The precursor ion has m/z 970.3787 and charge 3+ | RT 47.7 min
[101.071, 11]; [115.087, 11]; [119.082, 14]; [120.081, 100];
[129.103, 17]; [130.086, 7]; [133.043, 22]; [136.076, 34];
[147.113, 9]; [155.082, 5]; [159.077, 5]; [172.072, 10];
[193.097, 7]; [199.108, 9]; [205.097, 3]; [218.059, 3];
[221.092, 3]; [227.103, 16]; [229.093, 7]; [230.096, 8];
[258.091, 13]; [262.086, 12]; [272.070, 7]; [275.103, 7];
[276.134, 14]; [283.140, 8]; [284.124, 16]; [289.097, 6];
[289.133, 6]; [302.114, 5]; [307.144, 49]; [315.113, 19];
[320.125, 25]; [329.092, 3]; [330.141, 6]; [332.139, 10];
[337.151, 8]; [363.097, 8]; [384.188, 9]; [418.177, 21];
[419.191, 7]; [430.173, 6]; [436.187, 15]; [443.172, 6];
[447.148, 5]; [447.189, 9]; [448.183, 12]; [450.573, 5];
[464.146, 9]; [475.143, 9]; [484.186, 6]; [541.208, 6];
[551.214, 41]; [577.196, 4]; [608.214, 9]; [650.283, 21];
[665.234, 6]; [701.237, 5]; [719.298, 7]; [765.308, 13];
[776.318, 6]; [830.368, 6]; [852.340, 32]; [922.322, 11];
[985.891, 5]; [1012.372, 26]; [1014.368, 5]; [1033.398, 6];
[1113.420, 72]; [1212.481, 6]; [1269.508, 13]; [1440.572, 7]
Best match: DGFQC(cam)GPC(cam)PEGYTGNGVTC(cam)SDVDEC(cam)K (0.99)
PTMs: carbamidomethylation on C5, carbamidomethylation on C8, carbamidomethylation on C19 and carbamidomethylation on C25 | Matched intensity: 86% | Backbone bonds with an ion: 17 of 25 | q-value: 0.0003 | From protein: Thrombospondin-4 (THBS4, F7E0P3) | Location: 306-331 | Organism: Equus caballus | Observed mass: 2908.114 Da | Residues the ladder does not order: D1-F3, P7-C8, P9-T13, G14-N15
Ion assignments:
mz,ion
101.071,Imm-Q
120.081,Imm-F
129.103,y1-H2O+
130.086,y1-NH3+
133.043,Imm-C(cam)
136.076,Imm-Y
147.113,y1+
155.082,GP internal
159.077,TG internal
172.072,GN internal
193.097,GY-CO internal
199.108,PE-CO internal
205.097,GF internal
218.059,C(cam)G internal
221.092,GY internal
227.103,PE internal
229.093,GNG internal
230.096,PC(cam)-CO internal
258.091,PC(cam) internal
262.086,TC(cam) internal
276.134,FQ internal
284.124,PEG internal
289.097,QC(cam) internal
289.133,y2-H2O+
302.114,b3-H2O+
307.144,y2+
315.113,C(cam)GP internal
320.125,b3+
330.141,TGNG internal
363.097,C(cam)SD internal
418.177,y3-H2O+
430.173,b4-H2O+
436.187,y3+
443.172,QC(cam)GP internal
447.189,PEGY internal
448.183,b4+
464.146,TC(cam)SD internal
475.143,C(cam)GPC(cam) internal
484.186,PC(cam)PE internal
541.208,PC(cam)PEG internal
551.214,y4+
608.214,b5+
650.283,y5+
665.234,b6+
765.308,y6+
852.340,y7+
922.322,b8+
985.891,y18-NH3++
1012.372,y8+
1113.420,y9+
1212.481,y10+
1269.508,y11+
1440.572,y13+

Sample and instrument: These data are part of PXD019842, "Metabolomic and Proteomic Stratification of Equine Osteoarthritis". This one is from Equus caballus. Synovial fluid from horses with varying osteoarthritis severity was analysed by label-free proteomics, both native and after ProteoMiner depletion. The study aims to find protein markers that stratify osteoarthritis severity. Sample conditions: material: synovial fluid; extract: ProteoMiner depleted. Digestion was done with trypsin. Recorded on Q Exactive.